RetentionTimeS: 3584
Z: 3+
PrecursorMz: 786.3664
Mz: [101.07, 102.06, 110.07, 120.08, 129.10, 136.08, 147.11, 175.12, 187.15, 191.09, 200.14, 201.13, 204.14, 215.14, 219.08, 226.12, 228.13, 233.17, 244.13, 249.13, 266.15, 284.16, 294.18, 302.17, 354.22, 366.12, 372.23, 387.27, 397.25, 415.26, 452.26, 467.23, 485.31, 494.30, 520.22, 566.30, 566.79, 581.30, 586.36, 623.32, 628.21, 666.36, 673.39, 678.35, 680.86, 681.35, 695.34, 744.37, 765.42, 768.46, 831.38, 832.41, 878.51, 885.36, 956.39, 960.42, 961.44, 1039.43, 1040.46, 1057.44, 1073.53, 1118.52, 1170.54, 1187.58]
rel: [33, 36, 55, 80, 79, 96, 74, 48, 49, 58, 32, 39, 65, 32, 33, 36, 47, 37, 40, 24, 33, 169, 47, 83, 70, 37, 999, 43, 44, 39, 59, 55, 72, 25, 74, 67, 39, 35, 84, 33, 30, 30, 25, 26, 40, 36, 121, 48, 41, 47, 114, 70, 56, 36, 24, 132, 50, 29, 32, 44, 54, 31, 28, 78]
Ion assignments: {"y1": 147.11, "y2": 294.18, "y4": 452.26, "y5": 581.30, "y6": 744.37, "y7": 831.38, "y8": 960.42, "y9": 1073.53, "y10": 1187.58, "b2": 219.08, "b3": 366.12, "b5": 628.21, "b7": 885.36, "b8": 956.39, "b9": 1057.44, "y1-H2O": 129.10, "y10-NH3": 1170.54, "b9-H2O": 1039.43, "b9-H2O²⁺": 520.22, "a2": 191.09, "imm E": 102.06, "imm F": 120.08, "imm Y": 136.08}
Leading candidate: M[Oxidation]AM[Oxidation]FDKEATINLESYESAFK
Match confidence: very strong
Next best: none close
Mods: oxidation on M1 and oxidation on M3; Error: +7.2 ppm; Intensity explained: 31%; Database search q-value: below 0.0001; Species: Saccharomyces cerevisiae; Residues whose order the peaks leave open: M1-A2, F4-D5, K6-E7, S17-A18

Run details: The sample comes from Saccharomyces cerevisiae. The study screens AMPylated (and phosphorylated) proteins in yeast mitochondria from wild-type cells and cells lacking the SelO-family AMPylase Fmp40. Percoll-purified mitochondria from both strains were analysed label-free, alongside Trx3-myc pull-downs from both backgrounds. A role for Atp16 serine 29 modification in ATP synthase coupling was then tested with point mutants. Conditions of this sample: material: mitochondria; genotype: wild type; method: Orbitrap Exploris 480, DDA positive mode. Proteolysis was carried out with trypsin. Precursors were fragmented using HCD.